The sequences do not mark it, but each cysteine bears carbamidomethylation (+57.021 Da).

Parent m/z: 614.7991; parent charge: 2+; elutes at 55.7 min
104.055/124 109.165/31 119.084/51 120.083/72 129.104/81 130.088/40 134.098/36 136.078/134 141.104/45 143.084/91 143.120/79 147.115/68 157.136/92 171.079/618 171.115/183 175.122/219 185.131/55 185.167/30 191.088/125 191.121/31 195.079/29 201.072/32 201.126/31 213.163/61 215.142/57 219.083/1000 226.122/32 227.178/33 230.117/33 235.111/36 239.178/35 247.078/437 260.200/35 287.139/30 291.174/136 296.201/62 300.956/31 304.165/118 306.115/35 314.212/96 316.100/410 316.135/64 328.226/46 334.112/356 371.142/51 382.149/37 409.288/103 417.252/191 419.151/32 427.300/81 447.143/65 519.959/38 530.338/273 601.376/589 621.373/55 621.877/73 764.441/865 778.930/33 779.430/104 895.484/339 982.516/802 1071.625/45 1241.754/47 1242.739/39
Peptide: DMSMYALIER
How sure: 99%
Next best: nothing close
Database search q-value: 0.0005 | From protein: DnaD domain protein (BTBSAS_210005, A0A1D2KD25) | Organism: Brochothrix thermosphacta | Measured neutral mass: 1227.584 Da
Labelled peaks: 219.08 (a2), 764.44 (y6), 982.52 (y8), 601.38 (y5), 247.08 (b2), 316.10 (b3-H2O), 334.11 (b3), 895.48 (y7), 530.34 (y4), 175.12 (y1), 417.25 (y3), 136.08 (Y immonium), 104.06 (M immonium), 304.17 (y2), 157.14 (internal AL-CO), 447.14 (b4-H2O), 185.13 (internal AL), 382.15 (internal SMY), 235.11 (internal YA), 306.12 (a3), 227.18 (internal LI), 287.14 (y2-NH3)

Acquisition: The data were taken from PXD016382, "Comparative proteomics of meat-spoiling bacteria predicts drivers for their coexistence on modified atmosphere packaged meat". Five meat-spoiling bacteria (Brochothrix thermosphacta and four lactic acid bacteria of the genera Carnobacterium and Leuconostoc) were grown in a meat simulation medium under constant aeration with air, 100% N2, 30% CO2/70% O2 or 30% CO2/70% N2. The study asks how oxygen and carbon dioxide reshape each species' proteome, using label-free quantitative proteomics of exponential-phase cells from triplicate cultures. Conditions of this sample: material: bacterial cells; medium: meat simulation medium; time: exponential growth phase. Proteins were proteolysed with trypsin. The measurements used Q Exactive HF-X as the mass spectrometer and HCD for fragmentation.